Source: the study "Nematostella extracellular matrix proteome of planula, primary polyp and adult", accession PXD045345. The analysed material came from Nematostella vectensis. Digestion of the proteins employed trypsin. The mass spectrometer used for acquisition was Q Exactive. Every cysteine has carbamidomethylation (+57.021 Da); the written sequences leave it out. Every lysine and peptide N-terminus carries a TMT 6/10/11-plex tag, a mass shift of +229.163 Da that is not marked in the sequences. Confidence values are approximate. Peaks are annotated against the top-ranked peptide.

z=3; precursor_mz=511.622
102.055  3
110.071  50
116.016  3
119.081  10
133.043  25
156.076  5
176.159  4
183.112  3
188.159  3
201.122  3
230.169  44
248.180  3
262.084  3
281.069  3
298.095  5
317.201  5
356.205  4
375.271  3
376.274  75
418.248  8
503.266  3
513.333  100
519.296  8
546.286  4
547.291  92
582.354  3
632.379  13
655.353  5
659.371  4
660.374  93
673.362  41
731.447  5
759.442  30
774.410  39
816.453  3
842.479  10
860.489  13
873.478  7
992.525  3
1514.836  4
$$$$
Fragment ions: 376.27 = y1, 513.33 = y2, 673.36 = y3, 774.41 = y4, 873.48 = y5, 317.20 = b1, 418.25 = b2, 547.29 = b3, 660.37 = b4, 759.44 = b5, 860.49 = b6, 655.35 = y3-H2O, 842.48 = b6-H2O, 519.30 = a3, 632.38 = a4, 731.45 = a5, 183.11 = int VT-H2O, 201.12 = int VT, 262.08 = int TC, 298.10 = int CH, 102.06 = imm(E), 110.07 = imm(H), 133.04 = imm(C(cam)), 230.17 = whole tag
Putative peptide: STELVTCHK
Conf.: high, 99%
PTMs: only the fixed ones
Chemical formula: C60[13C]8H115N15[15N]2O20S
Protein: Thyroglobulin type-1 domain-containing protein (NEMVEDRAFT_v1g107549, A7S7C2)
Position in protein: 115-123
Neutral mass: 1531.844 Da